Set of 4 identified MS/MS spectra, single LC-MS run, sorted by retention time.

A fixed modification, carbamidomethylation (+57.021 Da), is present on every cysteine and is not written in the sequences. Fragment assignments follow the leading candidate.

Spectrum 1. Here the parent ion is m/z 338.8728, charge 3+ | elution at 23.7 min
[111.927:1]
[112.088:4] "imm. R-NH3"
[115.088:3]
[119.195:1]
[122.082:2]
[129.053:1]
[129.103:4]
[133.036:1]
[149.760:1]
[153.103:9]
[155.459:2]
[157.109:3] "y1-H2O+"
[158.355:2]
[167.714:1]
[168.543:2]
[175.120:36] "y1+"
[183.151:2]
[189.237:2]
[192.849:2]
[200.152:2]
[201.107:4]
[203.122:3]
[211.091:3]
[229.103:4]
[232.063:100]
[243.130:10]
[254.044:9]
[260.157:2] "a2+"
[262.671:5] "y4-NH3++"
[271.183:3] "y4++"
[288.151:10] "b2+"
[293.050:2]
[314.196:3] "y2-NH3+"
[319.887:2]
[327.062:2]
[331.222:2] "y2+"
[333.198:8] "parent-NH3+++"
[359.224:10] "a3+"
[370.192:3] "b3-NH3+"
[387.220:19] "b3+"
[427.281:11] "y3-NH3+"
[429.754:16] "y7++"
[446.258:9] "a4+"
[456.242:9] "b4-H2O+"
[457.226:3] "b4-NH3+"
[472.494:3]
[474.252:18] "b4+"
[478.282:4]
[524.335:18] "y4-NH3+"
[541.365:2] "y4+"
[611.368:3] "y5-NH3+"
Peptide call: RMVSPLRR
Confidence in the match: high
Runners-up: none found

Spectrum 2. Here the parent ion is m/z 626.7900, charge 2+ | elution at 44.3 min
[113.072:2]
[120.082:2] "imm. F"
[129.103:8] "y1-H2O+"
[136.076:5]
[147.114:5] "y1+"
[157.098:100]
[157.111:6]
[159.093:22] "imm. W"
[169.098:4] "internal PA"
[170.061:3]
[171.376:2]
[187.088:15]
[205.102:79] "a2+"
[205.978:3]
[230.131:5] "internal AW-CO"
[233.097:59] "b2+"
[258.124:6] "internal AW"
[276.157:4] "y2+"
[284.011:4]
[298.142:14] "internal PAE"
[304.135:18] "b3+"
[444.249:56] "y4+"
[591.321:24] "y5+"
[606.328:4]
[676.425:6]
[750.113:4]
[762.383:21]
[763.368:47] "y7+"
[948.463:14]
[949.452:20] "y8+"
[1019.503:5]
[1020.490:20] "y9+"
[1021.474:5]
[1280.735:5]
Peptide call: TMAWGN(deam)FPAEK
Confidence in the match: high
Runners-up: none found

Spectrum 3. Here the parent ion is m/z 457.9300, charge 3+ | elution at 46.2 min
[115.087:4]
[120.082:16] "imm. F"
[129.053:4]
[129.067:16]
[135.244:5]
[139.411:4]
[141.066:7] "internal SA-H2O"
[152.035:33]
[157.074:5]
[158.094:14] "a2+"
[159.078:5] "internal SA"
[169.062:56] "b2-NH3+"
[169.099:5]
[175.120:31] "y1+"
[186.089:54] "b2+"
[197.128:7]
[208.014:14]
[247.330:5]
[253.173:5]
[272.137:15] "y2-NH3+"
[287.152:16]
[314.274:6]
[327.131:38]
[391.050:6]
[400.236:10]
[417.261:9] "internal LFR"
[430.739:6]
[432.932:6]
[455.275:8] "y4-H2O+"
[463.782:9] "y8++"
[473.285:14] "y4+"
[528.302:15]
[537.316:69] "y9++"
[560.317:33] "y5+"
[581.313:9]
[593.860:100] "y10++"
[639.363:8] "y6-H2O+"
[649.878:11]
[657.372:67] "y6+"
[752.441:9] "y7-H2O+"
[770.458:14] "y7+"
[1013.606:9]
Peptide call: GQLFRLPSALNR
Confidence in the match: fairly high
Runners-up: none found

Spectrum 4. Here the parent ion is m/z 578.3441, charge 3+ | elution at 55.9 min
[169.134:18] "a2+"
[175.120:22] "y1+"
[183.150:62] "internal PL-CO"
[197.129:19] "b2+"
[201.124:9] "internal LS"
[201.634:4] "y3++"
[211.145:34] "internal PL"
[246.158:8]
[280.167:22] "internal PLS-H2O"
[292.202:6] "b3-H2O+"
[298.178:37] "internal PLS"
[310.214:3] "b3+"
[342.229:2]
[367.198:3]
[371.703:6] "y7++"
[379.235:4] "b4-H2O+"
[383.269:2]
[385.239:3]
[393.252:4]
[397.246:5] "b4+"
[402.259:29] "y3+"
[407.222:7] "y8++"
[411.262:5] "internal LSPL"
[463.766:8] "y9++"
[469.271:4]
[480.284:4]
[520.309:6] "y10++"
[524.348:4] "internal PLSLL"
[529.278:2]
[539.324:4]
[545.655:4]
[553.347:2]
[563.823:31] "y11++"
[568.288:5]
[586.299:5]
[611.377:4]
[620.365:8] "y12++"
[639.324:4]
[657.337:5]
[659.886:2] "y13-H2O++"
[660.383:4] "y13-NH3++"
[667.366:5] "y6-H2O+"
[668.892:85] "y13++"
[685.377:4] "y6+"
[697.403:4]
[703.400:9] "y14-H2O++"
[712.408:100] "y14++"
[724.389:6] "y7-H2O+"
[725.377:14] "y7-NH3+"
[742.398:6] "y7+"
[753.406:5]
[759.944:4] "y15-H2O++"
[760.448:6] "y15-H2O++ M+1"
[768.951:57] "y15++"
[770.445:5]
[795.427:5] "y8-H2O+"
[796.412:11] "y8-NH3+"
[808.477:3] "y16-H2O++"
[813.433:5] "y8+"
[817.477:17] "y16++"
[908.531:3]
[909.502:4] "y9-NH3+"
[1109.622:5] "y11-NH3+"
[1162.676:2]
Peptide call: VPLSPLSLLAGPADARR
Confidence in the match: high
Runners-up: none found

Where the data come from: Species: Homo sapiens. Digested with trypsin. Precursor fragmentation: HCD.